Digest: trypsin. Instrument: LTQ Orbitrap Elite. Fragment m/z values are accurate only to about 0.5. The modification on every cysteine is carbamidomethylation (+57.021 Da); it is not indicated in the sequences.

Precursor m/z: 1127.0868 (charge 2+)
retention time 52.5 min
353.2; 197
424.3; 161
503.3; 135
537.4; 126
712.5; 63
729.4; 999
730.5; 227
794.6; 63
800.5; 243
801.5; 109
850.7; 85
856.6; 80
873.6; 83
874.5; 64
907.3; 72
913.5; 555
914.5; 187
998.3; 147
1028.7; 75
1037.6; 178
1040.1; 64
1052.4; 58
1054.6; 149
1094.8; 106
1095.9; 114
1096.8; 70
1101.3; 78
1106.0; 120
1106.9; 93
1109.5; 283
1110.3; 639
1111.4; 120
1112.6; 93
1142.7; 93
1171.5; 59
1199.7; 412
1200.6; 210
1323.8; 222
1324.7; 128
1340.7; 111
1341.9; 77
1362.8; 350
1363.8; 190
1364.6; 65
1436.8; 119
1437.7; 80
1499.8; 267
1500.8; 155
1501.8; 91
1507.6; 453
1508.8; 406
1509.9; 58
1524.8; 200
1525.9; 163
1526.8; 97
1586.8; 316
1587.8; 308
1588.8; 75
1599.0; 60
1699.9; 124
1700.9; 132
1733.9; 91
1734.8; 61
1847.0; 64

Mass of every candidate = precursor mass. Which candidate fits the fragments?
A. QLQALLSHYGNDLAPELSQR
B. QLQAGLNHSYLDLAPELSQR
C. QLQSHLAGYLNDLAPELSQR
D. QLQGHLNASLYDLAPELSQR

Answer: A
For the b and y ions, the match counts are 18 for A, 10 for B, 11 for C and 8 for D.

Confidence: very strong, 99%
Peak assignments: 353.2 -> b3-NH3, 424.3 -> b4-NH3, 503.3 -> y4, 537.4 -> b5-NH3, 712.5 -> y6-NH3, 729.4 -> y6, 730.5 -> y6 isotope, 800.5 -> y7, 801.5 -> y7 isotope, 850.7 -> y15++, 873.6 -> b8-H2O, 907.3 -> y16++, 913.5 -> y8, 914.5 -> y8 isotope, 1028.7 -> y9, 1037.6 -> b9-NH3, 1040.1 -> b19++, 1054.6 -> b9, 1142.7 -> y10, 1199.7 -> y11, 1200.6 -> y11 isotope, 1323.8 -> b12-NH3, 1324.7 -> b12-NH3 isotope, 1340.7 -> b12, 1341.9 -> b12 isotope, 1362.8 -> y12, 1363.8 -> y12 isotope, 1436.8 -> b13-NH3, 1437.7 -> b13-NH3 isotope, 1499.8 -> y13, 1500.8 -> y13 isotope, 1524.8 -> b14, 1525.9 -> b14 isotope, 1586.8 -> y14, 1587.8 -> y14 isotope, 1699.9 -> y15, 1700.9 -> y15 isotope, 1733.9 -> b16-NH3, 1734.8 -> b16-NH3 isotope, 1847.0 -> b17-NH3